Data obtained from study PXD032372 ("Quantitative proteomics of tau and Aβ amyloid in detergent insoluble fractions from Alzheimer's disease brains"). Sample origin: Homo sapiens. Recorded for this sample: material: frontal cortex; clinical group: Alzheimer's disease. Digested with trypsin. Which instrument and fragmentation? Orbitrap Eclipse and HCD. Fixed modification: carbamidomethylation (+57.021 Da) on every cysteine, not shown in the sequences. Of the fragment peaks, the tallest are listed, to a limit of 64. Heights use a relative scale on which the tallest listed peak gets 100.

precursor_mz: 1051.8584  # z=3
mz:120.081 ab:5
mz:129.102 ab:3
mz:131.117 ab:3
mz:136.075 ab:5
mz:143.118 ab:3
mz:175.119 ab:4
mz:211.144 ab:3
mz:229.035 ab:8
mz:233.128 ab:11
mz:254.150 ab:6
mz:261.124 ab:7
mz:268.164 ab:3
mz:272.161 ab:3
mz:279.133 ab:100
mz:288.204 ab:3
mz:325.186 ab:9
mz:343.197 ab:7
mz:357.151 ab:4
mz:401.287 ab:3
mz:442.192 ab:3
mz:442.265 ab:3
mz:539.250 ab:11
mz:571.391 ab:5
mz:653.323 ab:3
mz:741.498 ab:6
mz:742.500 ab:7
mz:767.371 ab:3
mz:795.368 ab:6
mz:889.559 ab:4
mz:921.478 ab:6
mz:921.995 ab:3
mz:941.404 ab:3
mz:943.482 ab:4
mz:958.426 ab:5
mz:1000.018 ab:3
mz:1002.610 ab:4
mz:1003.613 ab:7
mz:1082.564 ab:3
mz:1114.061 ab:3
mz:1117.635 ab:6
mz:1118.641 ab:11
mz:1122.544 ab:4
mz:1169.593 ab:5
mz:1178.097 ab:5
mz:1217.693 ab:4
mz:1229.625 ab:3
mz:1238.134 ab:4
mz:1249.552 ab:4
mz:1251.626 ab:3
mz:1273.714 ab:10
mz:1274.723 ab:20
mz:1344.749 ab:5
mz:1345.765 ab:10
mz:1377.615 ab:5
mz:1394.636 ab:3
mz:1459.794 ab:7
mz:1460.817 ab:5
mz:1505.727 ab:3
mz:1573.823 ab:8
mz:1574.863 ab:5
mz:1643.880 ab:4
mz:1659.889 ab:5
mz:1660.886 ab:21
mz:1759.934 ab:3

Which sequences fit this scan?
YPSYGLNYYQQKPVALINNQFLPYPY
Confidence: firm, 99%

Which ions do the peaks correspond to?
- 279.133: y2 +PY
- 442.192: y3 +Y
- 539.250: y4 +P
- 261.124: b2 +YP
- 795.368: b7
- 958.426: b8 +Y
- 1249.552: b10 +YQ
- 1377.615: b11 +Q
- 1505.727: b12 +K
- 943.482: b16++
- 1000.018: b17++ +I
- 1114.061: b19++ +NN
- 1178.097: b20++ +Q
- 1251.626: b21++ +F
- 1759.934: y15-NH3
- 941.404: b8-NH3
- 1169.593: b20-NH3++
- 233.128: a2
- 767.371: a7
- 211.144: internal LP
- 268.164: internal PVA
- 357.151: internal NNQ
- 120.081: F immonium
- 136.075: Y immonium

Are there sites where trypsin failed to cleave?
No missed cleavages.